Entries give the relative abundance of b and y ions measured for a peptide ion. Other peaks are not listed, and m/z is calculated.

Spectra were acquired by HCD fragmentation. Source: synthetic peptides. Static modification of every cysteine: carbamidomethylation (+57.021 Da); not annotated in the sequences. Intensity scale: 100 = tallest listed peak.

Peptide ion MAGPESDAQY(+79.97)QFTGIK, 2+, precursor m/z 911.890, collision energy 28
147.113   32 y1
203.085   14 b2
260.106   13 b3
260.197   17 y2
317.218   44 y3
418.266   44 y4
565.334   35 y5
573.234   4 b6
688.261   14 b7
693.393   29 y6
759.298   5 b8
782.340   94 y13^2
810.851   100 y14^2
846.369   22 y15^2
936.423   56 y7
1064.481   39 y8
1135.518   80 y9
1250.545   63 y10
1337.577   85 y11
1466.620   10 y12
1620.694   4 y14

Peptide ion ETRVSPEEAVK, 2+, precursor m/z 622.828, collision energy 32
147.113   100 y1
246.181   49 y2
317.218   31 y3
335.680   2 b6^2
387.199   8 b3
400.201   12 b7^2
446.261   18 y4
464.722   59 b8^2
486.267   6 b4
500.241   31 b9^2
507.783   2 y9^2
549.775   3 b10^2
558.306   89 y10^2
573.299   20 b5
575.304   1 y5
670.352   3 b6
672.356   11 y6
759.388   10 y7
799.394   41 b7
858.457   6 y8
928.437   66 b8
999.474   98 b9
1098.543   47 b10

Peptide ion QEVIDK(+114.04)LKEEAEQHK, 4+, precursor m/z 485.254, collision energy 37
147.113   72 y1
181.096   6 y4^3
206.619   5 y3^2
258.108   28 b2
271.140   34 y4^2
284.172   100 y2
306.659   17 y5^2
357.177   14 b3
412.230   32 y3
490.251   8 y11^3
499.749   39 y8^2
541.273   57 y4
556.291   34 y9^2
585.288   12 b5
612.310   80 y5
677.360   35 y10^2
734.873   67 y11^2
741.353   42 y6
791.415   28 y12^2
870.395   79 y7
998.490   45 y8
1111.574   19 y9